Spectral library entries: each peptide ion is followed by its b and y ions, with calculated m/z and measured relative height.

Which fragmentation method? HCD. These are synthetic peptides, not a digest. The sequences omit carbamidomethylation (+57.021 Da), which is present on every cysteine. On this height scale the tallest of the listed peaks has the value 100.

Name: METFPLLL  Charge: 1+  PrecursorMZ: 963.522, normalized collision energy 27
BEGIN PEAKS
Mz = 245.186 height = 20 ann = y2
Mz = 261.090 height = 16 ann = b2
Mz = 358.270 height = 3 ann = y3
Mz = 362.138 height = 27 ann = b3
Mz = 455.323 height = 100 ann = y4
Mz = 509.206 height = 6 ann = b4
Mz = 602.391 height = 9 ann = y5
Mz = 606.259 height = 6 ann = b5
Mz = 719.343 height = 7 ann = b6
Mz = 832.427 height = 5 ann = b7
END PEAKS

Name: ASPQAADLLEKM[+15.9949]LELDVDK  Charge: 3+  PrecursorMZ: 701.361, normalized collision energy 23
BEGIN PEAKS
Mz = 159.076 height = 23 ann = b2
Mz = 788.911 height = 8 ann = y13^2
Mz = 824.429 height = 23 ann = y14^2
Mz = 859.948 height = 31 ann = y15^2
Mz = 923.977 height = 15 ann = y16^2
Mz = 972.503 height = 100 ann = y17^2
END PEAKS

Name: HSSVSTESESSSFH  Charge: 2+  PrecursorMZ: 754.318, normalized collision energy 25
BEGIN PEAKS
Mz = 156.077 height = 100 ann = y1
Mz = 225.098 height = 98 ann = b2
Mz = 303.145 height = 21 ann = y2
Mz = 312.130 height = 14 ann = b3
Mz = 390.177 height = 11 ann = y3
Mz = 411.199 height = 30 ann = b4
Mz = 472.701 height = 2 ann = b9^2
Mz = 477.209 height = 11 ann = y4
Mz = 498.231 height = 10 ann = b5
Mz = 516.217 height = 3 ann = b10^2
Mz = 564.241 height = 17 ann = y5
Mz = 599.278 height = 6 ann = b6
Mz = 685.789 height = 4 ann = y13^2
Mz = 693.284 height = 6 ann = y6
Mz = 728.321 height = 13 ann = b7
Mz = 780.316 height = 22 ann = y7
Mz = 815.353 height = 5 ann = b8
Mz = 909.358 height = 9 ann = y8
Mz = 944.396 height = 9 ann = b9
Mz = 1010.406 height = 13 ann = y9
Mz = 1031.428 height = 5 ann = b10
Mz = 1097.438 height = 36 ann = y10
Mz = 1118.460 height = 5 ann = b11
Mz = 1196.507 height = 12 ann = y11
Mz = 1205.492 height = 9 ann = b12
Mz = 1283.539 height = 56 ann = y12
Mz = 1352.560 height = 32 ann = b13
Mz = 1370.571 height = 34 ann = y13
END PEAKS

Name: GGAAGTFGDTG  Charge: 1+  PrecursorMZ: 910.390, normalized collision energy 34
BEGIN PEAKS
Mz = 115.050 height = 3 ann = b2
Mz = 177.087 height = 40 ann = y2
Mz = 186.087 height = 100 ann = b3
Mz = 257.124 height = 62 ann = b4
Mz = 292.114 height = 16 ann = y3
Mz = 314.146 height = 48 ann = b5
Mz = 349.135 height = 7 ann = y4
Mz = 415.194 height = 29 ann = b6
Mz = 496.204 height = 48 ann = y5
Mz = 562.262 height = 10 ann = b7
Mz = 597.251 height = 9 ann = y6
Mz = 619.283 height = 5 ann = b8
Mz = 654.273 height = 5 ann = y7
Mz = 725.310 height = 3 ann = y8
Mz = 734.310 height = 3 ann = b9
END PEAKS

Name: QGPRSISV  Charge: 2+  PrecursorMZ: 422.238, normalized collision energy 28
BEGIN PEAKS
Mz = 118.086 height = 80 ann = y1
Mz = 186.087 height = 8 ann = b2
Mz = 205.118 height = 100 ann = y2
Mz = 263.640 height = 2 ann = b5^2
Mz = 329.698 height = 3 ann = y6^2
Mz = 363.698 height = 51 ann = b7^2
Mz = 439.241 height = 3 ann = b4
Mz = 526.273 height = 10 ann = b5
Mz = 639.357 height = 38 ann = b6
Mz = 658.388 height = 39 ann = y6
Mz = 715.410 height = 27 ann = y7
Mz = 726.389 height = 37 ann = b7
END PEAKS

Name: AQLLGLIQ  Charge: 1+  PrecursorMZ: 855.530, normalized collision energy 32
BEGIN PEAKS
Mz = 147.076 height = 29 ann = y1
Mz = 200.103 height = 79 ann = b2
Mz = 260.160 height = 39 ann = y2
Mz = 313.187 height = 100 ann = b3
Mz = 426.271 height = 13 ann = b4
Mz = 430.266 height = 9 ann = y4
Mz = 483.293 height = 67 ann = b5
Mz = 543.350 height = 8 ann = y5
Mz = 596.377 height = 71 ann = b6
Mz = 709.461 height = 9 ann = b7
END PEAKS

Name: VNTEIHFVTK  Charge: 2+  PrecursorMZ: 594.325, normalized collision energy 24
BEGIN PEAKS
Mz = 147.113 height = 16 ann = y1
Mz = 214.119 height = 66 ann = b2
Mz = 248.160 height = 31 ann = y2
Mz = 315.166 height = 18 ann = b3
Mz = 347.229 height = 10 ann = y3
Mz = 372.724 height = 1 ann = y6^2
Mz = 437.245 height = 2 ann = y7^2
Mz = 444.209 height = 14 ann = b4
Mz = 487.769 height = 61 ann = y8^2
Mz = 494.297 height = 25 ann = y4
Mz = 521.272 height = 1 ann = b9^2
Mz = 544.790 height = 97 ann = y9^2
Mz = 557.293 height = 7 ann = b5
Mz = 631.356 height = 47 ann = y5
Mz = 694.352 height = 14 ann = b6
Mz = 744.440 height = 42 ann = y6
Mz = 841.420 height = 12 ann = b7
Mz = 873.483 height = 33 ann = y7
Mz = 940.489 height = 18 ann = b8
Mz = 974.531 height = 100 ann = y8
Mz = 1041.536 height = 11 ann = b9
Mz = 1088.573 height = 16 ann = y9
END PEAKS

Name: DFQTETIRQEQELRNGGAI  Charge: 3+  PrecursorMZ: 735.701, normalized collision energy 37
BEGIN PEAKS
Mz = 132.102 height = 18 ann = y1
Mz = 203.139 height = 6 ann = y2
Mz = 263.103 height = 19 ann = b2
Mz = 391.161 height = 10 ann = b3
Mz = 587.326 height = 10 ann = y6
Mz = 685.860 height = 15 ann = y12^2
Mz = 700.410 height = 21 ann = y7
Mz = 742.402 height = 15 ann = y13^2
Mz = 792.926 height = 42 ann = y14^2
Mz = 829.453 height = 12 ann = y8
Mz = 857.448 height = 42 ann = y15^2
Mz = 907.971 height = 100 ann = y16^2
Mz = 957.511 height = 12 ann = y9
Mz = 972.001 height = 37 ann = y17^2
Mz = 1001.982 height = 6 ann = b17^2
Mz = 1037.501 height = 3 ann = b18^2
Mz = 1086.554 height = 6 ann = y10
Mz = 1214.612 height = 7 ann = y11
END PEAKS

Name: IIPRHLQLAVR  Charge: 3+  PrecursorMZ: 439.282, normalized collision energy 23
BEGIN PEAKS
Mz = 227.175 height = 9 ann = b2
Mz = 429.769 height = 1 ann = b7^2
Mz = 458.309 height = 2 ann = y4
Mz = 545.336 height = 100 ann = y9^2
Mz = 586.367 height = 1 ann = y5
Mz = 601.878 height = 3 ann = y10^2
Mz = 617.388 height = 1 ann = b5
END PEAKS

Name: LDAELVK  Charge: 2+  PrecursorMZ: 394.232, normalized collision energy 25
BEGIN PEAKS
Mz = 147.113 height = 11 ann = y1
Mz = 229.118 height = 33 ann = b2
Mz = 246.181 height = 12 ann = y2
Mz = 300.155 height = 2 ann = b3
Mz = 359.265 height = 10 ann = y3
Mz = 429.198 height = 17 ann = b4
Mz = 488.308 height = 7 ann = y4
Mz = 542.282 height = 1 ann = b5
Mz = 559.345 height = 72 ann = y5
Mz = 674.372 height = 100 ann = y6
END PEAKS